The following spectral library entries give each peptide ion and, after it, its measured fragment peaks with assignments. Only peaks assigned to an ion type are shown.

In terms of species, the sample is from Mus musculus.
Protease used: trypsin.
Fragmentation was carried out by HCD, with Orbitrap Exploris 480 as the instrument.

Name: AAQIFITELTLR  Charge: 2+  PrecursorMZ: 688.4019
143.08	13	b2
175.12	15	y1
242.15	9	internal QI
261.16	9	internal IF
271.14	48	b3
374.25	9	internal IFI
732.43	48	y6
845.51	36	y7
992.58	100	y8
1105.66	34	y9
Estimated confidence: secure, 99%